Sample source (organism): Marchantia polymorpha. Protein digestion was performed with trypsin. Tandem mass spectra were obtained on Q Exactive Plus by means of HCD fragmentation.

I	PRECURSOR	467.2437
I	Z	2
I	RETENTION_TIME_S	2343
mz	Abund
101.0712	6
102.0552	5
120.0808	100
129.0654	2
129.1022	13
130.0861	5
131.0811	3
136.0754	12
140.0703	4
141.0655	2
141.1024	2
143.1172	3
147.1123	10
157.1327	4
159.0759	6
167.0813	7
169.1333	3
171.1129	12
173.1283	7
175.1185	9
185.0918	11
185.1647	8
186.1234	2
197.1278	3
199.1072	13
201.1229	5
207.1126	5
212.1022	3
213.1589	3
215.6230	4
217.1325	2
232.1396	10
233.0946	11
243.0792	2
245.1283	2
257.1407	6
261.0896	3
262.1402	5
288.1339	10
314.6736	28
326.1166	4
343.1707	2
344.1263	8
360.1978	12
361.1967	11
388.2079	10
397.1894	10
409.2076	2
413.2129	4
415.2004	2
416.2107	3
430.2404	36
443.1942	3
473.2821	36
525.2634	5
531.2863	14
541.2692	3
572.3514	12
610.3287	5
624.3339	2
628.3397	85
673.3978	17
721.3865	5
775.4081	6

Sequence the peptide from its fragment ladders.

For the precursor at m/z 467.2437 in charge state 2+, the neutral mass is 932.473 Da.

y ions: C-terminus first, starting mass water plus a proton (19.018):
y1 175.1185: +156.1007 = R
y2 232.1396: +57.0211 = G
y3 360.1978: +128.0582 = Q
y4 473.2821: +113.0843 = L/I
y5 572.3514: +99.0693 = V
y6 673.3978: +101.0464 = T
Spacing between the final y ion and MH+: 260.08 = a gap consistent with E + M

Sequence with mass gaps: (260.08 Da)TVLQGR. L is written for L/I.

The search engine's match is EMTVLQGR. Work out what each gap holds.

The gap of 260.08 is EM, calculated 260.083.
Total: 932.475 Da calculated, 932.473 Da from the precursor.

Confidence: confident, 99%
Peak assignments:
y1 175.12
y2 232.14
y3 360.20
y4 473.28
y5 572.35
y6 673.40
b2 261.09
y3-NH3 343.17
b2-H2O 243.08
b3-H2O 344.13
b4-H2O 443.19
a1 102.06
a2 233.09
imm(Q) 101.07
Another precursor seems to contribute: ASFPTPSAR, charge 2, m/z 467.24; its peaks: b2 159.08, y4 430.24, y5 531.29, y6 628.34, y7 775.41